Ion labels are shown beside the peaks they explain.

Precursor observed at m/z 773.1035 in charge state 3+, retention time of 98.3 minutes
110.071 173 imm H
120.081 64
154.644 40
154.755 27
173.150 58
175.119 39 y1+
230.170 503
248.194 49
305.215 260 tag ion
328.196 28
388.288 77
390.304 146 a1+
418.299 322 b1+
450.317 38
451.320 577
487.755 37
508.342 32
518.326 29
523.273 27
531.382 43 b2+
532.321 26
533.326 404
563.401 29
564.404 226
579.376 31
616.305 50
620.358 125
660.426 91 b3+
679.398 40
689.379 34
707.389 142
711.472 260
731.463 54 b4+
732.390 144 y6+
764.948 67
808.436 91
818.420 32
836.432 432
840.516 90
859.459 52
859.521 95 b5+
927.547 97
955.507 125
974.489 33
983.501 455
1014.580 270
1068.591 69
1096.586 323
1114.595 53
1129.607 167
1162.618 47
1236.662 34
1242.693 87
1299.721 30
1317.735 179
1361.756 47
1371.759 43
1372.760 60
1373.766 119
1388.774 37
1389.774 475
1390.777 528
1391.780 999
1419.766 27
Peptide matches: {"(+304.21)-LLEAQIATGGVIDPVHSHR": "90%"}
Molecular formula: C96[13C]7H170N28[15N]2O30
Calculated mass: 2316.2875 Da
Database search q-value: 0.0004
Neutral mass: 2316.289 Da
Stretches of unproven order: I6-D13, P14-H18
Looks chimeric with: (+304.21)-LDSSEFLK(+304.21) [z=2] - 451.320 = y1+; 533.326 = b2+; 564.404 = y2+; 620.358 = b3+; 707.389 = b4+; 711.472 = y3+; 836.432 = b5+; 840.516 = y4+; 927.547 = y5+; 983.501 = b6+; 1014.580 = y6+; 1096.586 = b7+; 1129.607 = y7+

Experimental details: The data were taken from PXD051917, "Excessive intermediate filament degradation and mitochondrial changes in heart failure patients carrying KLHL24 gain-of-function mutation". This sample is of Homo sapiens origin. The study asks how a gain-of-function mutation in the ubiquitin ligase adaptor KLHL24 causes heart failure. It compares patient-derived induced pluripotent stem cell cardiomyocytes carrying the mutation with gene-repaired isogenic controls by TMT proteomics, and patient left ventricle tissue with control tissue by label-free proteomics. Digestion protease: trypsin. Fragmentation was carried out by HCD, with Orbitrap Exploris 480 as the instrument.